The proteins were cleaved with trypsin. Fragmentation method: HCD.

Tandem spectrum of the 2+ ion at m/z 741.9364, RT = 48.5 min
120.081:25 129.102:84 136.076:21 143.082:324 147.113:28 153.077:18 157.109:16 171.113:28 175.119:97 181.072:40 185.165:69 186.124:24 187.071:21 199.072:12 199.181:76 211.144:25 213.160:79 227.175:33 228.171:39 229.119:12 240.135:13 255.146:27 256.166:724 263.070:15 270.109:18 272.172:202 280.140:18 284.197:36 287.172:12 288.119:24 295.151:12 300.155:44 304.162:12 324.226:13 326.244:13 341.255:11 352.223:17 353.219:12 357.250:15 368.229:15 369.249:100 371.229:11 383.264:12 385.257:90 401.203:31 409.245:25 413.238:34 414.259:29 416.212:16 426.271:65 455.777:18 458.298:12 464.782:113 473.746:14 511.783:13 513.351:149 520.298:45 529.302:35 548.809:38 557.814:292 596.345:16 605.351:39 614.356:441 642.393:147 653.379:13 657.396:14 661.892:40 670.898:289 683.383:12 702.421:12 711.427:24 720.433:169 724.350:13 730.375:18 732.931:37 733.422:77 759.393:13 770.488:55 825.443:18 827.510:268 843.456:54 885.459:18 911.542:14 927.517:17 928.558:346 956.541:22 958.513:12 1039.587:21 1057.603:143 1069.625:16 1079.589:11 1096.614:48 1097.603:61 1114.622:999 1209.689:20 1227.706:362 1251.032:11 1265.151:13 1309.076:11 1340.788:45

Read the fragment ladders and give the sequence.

The precursor has m/z 741.9364 and charge 2+, which gives a neutral mass of 1481.858 Da.

y fragments, read from the C-terminus, starting with one water and one proton (19.018):
y1 175.119: +156.101 = R
y2 272.172: +97.053 = P
y3 385.257: +113.085 = L/I
y4 513.351: +128.094 = K
y5 642.393: +129.042 = E
y6 770.488: +128.095 = K
y7 827.510: +57.022 = G
y8 928.558: +101.048 = T
y9 1057.603: +129.045 = E
y10 1114.622: +57.019 = G
y11 1227.706: +113.084 = L/I
y12 1340.788: +113.082 = L/I
Gap between the last y ion and the whole peptide (MH+): 142.08 = perhaps A + A

b series, N-terminal residue first, counted from a proton (1.007):
b? 143.082: +142.075 = perhaps A + A
b? 256.166: +113.084 = L/I
b? 369.249: +113.083 = L/I
b? 426.271: +57.022 = G

What the steps support is {142.075}LLGETGKEKLPR; they leave the rest open. Read L as L or I.

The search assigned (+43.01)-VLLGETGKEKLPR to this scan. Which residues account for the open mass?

(+43.01)-V weighs 142.074, for the gap of 142.075.
Peptide mass: 1481.857 Da (calculated).

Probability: 99%
Interpreted peaks:
143.08 → b1
157.11 → y1-H2O
171.11 → int. LG
175.12 → y1
186.12 → int. GK
187.07 → int. GE
199.18 → int. LL-CO
211.14 → int. LP
227.18 → int. LL
228.17 → a2
255.15 → y2-NH3
256.17 → b2
270.11 → int. GET-H2O
272.17 → y2
284.20 → int. LLG
287.17 → int. TGK
288.12 → int. GET
300.16 → int. LGE
341.26 → a3
353.22 → int. EKL-H2O
368.23 → y3-NH3
369.25 → b3
371.23 → int. EKL
385.26 → y3
401.20 → int. LGET
413.24 → int. LLGE
414.26 → y7^2
416.21 → int. ETGK
426.27 → b4
455.78 → y8-H2O^2
464.78 → y8^2
513.35 → y4
520.30 → y9-H2O^2
529.30 → y9^2
548.81 → y10-H2O^2
557.81 → y10^2
605.35 → y11-H2O^2
614.36 → y11^2
642.39 → y5
661.89 → y12-H2O^2
670.90 → y12^2
732.93 → parent-H2O^2
733.42 → parent-NH3^2
770.49 → y6
827.51 → y7
928.56 → y8
1039.59 → y9-H2O
1057.60 → y9
1096.61 → y10-H2O
1097.60 → y10-NH3
1114.62 → y10
1209.69 → y11-H2O
1227.71 → y11
1340.79 → y12